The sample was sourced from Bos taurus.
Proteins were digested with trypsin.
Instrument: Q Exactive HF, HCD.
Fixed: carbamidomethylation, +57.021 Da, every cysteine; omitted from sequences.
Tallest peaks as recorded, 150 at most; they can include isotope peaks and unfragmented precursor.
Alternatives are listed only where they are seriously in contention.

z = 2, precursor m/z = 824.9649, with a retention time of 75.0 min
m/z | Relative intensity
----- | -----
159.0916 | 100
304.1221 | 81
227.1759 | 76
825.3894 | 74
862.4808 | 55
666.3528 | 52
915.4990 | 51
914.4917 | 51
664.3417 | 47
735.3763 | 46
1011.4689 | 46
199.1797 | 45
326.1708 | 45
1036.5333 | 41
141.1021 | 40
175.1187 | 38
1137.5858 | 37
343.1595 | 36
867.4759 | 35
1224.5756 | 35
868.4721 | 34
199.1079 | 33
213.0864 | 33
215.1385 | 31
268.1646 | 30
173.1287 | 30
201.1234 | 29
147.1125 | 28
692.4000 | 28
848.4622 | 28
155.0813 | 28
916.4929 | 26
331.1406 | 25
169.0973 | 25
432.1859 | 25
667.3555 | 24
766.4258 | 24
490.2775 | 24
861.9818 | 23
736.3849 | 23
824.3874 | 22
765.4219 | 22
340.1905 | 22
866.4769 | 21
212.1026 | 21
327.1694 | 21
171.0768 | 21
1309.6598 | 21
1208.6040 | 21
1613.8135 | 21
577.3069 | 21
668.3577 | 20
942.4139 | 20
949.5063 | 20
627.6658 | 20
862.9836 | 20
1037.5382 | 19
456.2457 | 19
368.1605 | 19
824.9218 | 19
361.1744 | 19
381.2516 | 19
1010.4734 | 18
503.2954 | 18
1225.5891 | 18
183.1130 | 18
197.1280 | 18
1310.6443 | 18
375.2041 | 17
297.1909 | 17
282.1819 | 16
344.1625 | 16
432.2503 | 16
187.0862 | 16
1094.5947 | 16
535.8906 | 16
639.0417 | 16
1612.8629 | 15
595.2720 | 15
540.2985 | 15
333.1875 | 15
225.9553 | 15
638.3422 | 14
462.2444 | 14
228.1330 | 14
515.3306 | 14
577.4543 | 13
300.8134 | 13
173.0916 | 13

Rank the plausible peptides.
LLLTATSTLASSPAFR - very high

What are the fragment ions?
* 175.1187 = y1
* 199.1797 = a2
* 227.1759 = b2
* 343.1595 = ASSP internal
* 344.1625 = ASSP internal isotope
* 490.2775 = y4
* 577.3069 = y5
* 664.3417 = y6
* 735.3763 = y7
* 736.3849 = y7 isotope
* 848.4622 = y8
* 949.5063 = y9
* 1036.5333 = y10
* 1037.5382 = y10 isotope
* 1137.5858 = y11
* 1208.6040 = y12
* 1309.6598 = y13
Another precursor seems to contribute: STATISGLKPGVDYTITVYAVTGR (3+, m/z 824.11): y3 333.1875, y5 503.2954, y6 666.3528, y7 765.4219